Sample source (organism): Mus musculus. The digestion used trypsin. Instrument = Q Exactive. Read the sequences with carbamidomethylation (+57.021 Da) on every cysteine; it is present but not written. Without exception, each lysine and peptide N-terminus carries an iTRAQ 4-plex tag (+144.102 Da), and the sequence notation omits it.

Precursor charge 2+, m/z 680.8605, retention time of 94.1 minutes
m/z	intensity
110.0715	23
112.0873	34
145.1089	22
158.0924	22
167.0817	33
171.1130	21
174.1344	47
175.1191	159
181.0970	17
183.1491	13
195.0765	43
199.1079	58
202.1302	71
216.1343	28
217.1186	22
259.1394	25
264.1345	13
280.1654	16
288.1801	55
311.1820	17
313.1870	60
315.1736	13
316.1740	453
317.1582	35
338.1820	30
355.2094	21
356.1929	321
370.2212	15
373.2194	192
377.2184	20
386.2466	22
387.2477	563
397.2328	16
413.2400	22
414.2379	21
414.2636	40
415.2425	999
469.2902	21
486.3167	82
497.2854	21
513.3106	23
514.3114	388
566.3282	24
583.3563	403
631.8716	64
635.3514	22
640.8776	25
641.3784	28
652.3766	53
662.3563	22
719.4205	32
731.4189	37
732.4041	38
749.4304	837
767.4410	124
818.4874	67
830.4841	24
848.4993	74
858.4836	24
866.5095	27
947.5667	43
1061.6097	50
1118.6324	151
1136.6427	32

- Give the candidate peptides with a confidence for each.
  GNVVPS[+79.9663]PLPTR 99%

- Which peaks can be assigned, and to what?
  175.1191 (y1), 373.2194 (y3), 583.3563 (y5), 202.1302 (b1), 316.1740 (b2), 415.2425 (b3), 514.3114 (b4), 158.0924 (y1-NH3), 259.1394 (y2-NH3), 355.2094 (y3-H2O), 356.1929 (y3-NH3), 566.3282 (y5-NH3), 652.3766 (y6-H3PO4), 749.4304 (y7-H3PO4), 848.4993 (y8-H3PO4), 947.5667 (y9-H3PO4), 1061.6097 (y10-H3PO4), 397.2328 (b3-H2O), 497.2854 (b4-NH3), 174.1344 (a1), 288.1801 (a2), 387.2477 (a3), 486.3167 (a4), 631.8716 (parent-H3PO4++), 171.1130 (internal-PT-CO), 181.0970 (internal-PT-H2O), 199.1079 (internal-PT), 313.1870 (internal-NVV), 112.0873 (imm(R-NH3)), 145.1089 (whole tag)

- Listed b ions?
  b1, b2, b3 and b4.

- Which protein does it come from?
  Calcium-regulated heat stable protein 1 (Carhsp1, Q9CR86), residues 37 to 47.

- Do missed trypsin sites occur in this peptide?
  No missed cleavages.